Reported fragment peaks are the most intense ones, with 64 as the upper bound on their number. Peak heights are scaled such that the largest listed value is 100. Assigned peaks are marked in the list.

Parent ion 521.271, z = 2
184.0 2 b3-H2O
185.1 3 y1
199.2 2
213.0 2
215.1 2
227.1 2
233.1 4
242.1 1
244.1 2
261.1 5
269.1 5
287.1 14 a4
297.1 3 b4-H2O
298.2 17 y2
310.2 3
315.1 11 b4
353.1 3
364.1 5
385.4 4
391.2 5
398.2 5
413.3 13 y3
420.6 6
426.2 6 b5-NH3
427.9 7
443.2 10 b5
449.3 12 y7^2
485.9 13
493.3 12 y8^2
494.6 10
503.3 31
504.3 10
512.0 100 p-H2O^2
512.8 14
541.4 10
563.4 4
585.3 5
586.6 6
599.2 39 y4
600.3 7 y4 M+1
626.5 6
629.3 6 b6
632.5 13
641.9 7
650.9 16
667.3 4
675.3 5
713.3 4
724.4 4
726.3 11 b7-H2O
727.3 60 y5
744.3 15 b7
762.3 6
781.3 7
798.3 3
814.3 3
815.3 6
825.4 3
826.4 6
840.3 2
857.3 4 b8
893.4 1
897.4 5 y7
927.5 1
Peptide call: GSGIQWDLR[Label:13C(6)15N(4)]
ID confidence: firm, 99%
Lower-ranked matches: none close
Chemical formula: C39[13C]6H70N10[15N]4O14; Theoretical neutral mass: 1040.5279 Da; Matched intensity: 57%; Bonds covered: 7 of 8; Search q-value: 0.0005; Source protein: NADH dehydrogenase [ubiquinone] iron-sulfur protein 2, mitochondrial (NDUFS2, O75306); Organism: Homo sapiens; Observed mass: 1040.527 Da

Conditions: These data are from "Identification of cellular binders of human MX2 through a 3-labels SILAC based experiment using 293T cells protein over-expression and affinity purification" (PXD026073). The origin of the sample is Homo sapiens. Sample conditions: strain: 293T; material: cell lysate; extract: streptavidin affinity purification. The peptides result from digestion with trypsin. The mass spectrometer used for acquisition was LTQ Orbitrap Velos. Fragments were measured at unit resolution, so match them within 0.5 m/z.